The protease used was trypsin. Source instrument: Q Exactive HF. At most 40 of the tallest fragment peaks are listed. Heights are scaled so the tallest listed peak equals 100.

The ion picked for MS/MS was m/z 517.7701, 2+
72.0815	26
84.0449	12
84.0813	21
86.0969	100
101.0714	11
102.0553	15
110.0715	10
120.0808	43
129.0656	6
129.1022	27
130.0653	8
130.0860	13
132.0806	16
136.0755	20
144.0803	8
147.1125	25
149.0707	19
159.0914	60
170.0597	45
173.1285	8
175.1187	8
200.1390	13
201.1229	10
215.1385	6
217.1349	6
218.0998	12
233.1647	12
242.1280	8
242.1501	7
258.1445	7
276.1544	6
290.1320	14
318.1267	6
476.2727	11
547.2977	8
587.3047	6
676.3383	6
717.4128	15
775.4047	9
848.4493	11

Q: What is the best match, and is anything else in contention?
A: WMIQSLEK - high

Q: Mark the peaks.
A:
ion	m/z
y1	147.1125
y2	276.1544
y4	476.2727
y6	717.4128
y7	848.4493
b2	318.1267
y1-H2O	129.1022
y1-NH3	130.0860
y2-H2O	258.1445
y5-NH3	587.3047
a2	290.1320
int(SL-CO)	173.1285
int(SL)	201.1229
int(IQ)	242.1501
E-H2O immonium	84.0449
K-NH3 immonium	84.0813
L/I immonium	86.0969
Q immonium	101.0714
E immonium	102.0553
W immonium	159.0914

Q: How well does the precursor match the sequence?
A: Error -1.0 ppm vs. calculated m/z 517.7706.

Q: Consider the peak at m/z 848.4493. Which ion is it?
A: The peak at m/z 848.4493 is the ion y7, which here means the last 7 residues (MIQSLEK), charge 1+.

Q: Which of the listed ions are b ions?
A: b2.

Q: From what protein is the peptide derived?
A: CRAL-TRIO domain-containing protein (LOC100806382, I1KWA0), residues 342 to 349; number of other genes with the same peptide: 1.